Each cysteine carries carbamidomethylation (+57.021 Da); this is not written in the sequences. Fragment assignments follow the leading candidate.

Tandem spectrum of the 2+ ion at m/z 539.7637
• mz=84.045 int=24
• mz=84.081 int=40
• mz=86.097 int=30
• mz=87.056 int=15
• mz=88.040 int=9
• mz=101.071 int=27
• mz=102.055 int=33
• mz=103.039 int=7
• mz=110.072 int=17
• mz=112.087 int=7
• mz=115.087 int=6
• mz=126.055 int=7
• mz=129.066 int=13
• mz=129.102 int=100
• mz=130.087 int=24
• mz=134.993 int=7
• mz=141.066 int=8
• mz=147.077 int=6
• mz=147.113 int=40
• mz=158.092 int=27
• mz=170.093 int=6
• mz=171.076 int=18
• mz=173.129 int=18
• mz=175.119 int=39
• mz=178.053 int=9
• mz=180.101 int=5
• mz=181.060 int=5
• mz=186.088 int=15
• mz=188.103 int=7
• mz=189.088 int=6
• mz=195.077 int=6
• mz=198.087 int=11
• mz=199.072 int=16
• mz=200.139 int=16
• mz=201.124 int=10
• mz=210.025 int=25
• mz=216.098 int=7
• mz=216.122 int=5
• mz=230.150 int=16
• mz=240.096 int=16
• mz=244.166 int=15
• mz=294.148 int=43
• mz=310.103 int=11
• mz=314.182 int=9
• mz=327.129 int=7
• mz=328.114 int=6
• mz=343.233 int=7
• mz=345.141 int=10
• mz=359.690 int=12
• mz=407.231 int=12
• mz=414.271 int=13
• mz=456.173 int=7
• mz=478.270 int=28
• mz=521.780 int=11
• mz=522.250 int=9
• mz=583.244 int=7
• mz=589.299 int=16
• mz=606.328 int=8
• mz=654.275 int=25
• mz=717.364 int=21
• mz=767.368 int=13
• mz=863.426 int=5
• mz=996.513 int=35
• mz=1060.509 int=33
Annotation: 147.113: y1; 294.148: y2; 407.231: y3; 478.270: y4; 606.328: y5; 863.426: y7; 216.098: b2; 345.141: b3; 129.102: y1-H2O; 130.087: y1-NH3; 230.150: y2-CH4SO; 343.233: y3-CH4SO; 414.271: y4-CH4SO; 589.299: y5-NH3; 717.364: y6-NH3; 198.087: b2-H2O; 199.072: b2-NH3; 327.129: b3-H2O; 328.114: b3-NH3; 456.173: b4-NH3; 583.244: b5-H2O; 767.368: b7-H2O; 101.071: a1; 188.103: a2; 84.045: E-H2O immonium; 84.081: K-NH3 immonium; 86.097: L/I immonium; 102.055: E immonium
Peptide: QSEQQALM(+15.99)K (confidence 99%)
Formula: C43H75N13O17S | Theoretical neutral mass: 1077.5125 Da | Cleavages seen: 7 of 8 | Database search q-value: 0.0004 | Protein match: Assembly factor CBP4 (CBP4, P37267) | Protein positions: 57-65 | Protein's organism: Saccharomyces cerevisiae | Neutral mass: 1077.513 Da | Order not fixed by the main ion series: Q1-S2

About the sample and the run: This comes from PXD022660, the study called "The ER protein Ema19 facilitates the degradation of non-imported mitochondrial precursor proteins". The study covers Chlamydomonas reinhardtii and Saccharomyces cerevisiae. Sample conditions: material: cell lysate; medium: full medium with 2% glucose; extract: GFP-Trap co-immunoprecipitation, on-bead tryptic digest. The proteins underwent trypsin digestion. What were the spectra measured on? Q Exactive HF. These are deconvoluted peaks, so an ion of higher charge, the precursor included, can appear at its 1+ m/z.